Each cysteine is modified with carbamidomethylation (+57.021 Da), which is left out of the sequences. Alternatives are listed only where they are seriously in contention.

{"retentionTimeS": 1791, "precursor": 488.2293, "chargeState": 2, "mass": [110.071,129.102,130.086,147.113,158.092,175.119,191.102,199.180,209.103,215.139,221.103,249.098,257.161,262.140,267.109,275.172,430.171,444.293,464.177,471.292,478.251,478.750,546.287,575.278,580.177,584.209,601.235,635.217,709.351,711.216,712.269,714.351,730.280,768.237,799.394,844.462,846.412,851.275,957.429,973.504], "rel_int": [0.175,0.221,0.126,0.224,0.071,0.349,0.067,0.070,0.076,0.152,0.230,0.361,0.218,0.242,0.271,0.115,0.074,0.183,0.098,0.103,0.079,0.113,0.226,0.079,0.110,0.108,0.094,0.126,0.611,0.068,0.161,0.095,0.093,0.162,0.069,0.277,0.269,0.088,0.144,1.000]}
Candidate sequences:
1. EHYGDQVK, secure
Molecular formula: C42H62N12O15; Monoisotopic mass: 974.4458 Da; Precursor mass error: -1.8 ppm; Explained intensity: 41%; Bond coverage: 5 of 7; Stretches of unproven order: G4-Q6
Ions assigned: 147.113: y1 | 546.287: y5 | 709.351: y6 | 846.412: y7 | 267.109: b2 | 430.171: b3 | 730.280: b6 | 129.102: y1-H2O | 130.086: y1-NH3 | 249.098: b2-H2O | 584.209: b5-H2O | 712.269: b6-H2O | 464.177: internal-YGDQ | 110.071: Imm-H

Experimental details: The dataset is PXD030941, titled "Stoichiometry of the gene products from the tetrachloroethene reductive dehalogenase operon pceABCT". Protease: trypsin. The peptides were measured on Orbitrap Exploris 480.